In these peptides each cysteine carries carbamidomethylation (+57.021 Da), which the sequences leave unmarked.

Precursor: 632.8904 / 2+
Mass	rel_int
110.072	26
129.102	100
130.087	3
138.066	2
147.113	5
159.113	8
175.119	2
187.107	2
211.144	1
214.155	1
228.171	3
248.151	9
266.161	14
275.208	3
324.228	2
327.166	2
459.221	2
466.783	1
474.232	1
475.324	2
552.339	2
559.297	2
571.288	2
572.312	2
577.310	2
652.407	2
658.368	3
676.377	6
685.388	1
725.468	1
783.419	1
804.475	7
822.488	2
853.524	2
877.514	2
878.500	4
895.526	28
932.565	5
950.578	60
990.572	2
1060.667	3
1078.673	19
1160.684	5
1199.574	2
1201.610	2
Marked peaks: 147.113 = y1 +K, 275.208 = y2 +K, 475.324 = y4 +TV, 725.468 = y6 +HL, 853.524 = y8 +GA, 950.578 = y9 +P, 1078.673 = y10 +K, 187.107 = b2 +SV, 990.572 = b10, 129.102 = y1-H2O, 130.087 = y1-NH3, 932.565 = y9-H2O, 466.783 = y9-H2O^2+, 1060.667 = y10-H2O, 159.113 = a2, 577.310 = internal-PGAHLT, 110.072 = immonium H
Putative peptide: SVKPGAHLTVKK
Est. probability: 99%
PTMs: none | Elemental formula: C57H101N17O15 | Share of listed intensity explained: 68% | Bonds covered: 7 of 11 | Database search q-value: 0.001 | Order taken from the database: S1-V2, G5-A6, H7-L8, T9-V10

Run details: This sample is of Homo sapiens origin. Sample conditions: strain: LN308 glioblastoma cell line; material: conditioned medium (secretome); medium: serum-free DMEM; extract: ethanol-precipitated proteins, tryptic digest. Peptides were produced with trypsin as the protease. MS/MS acquired on Q Exactive.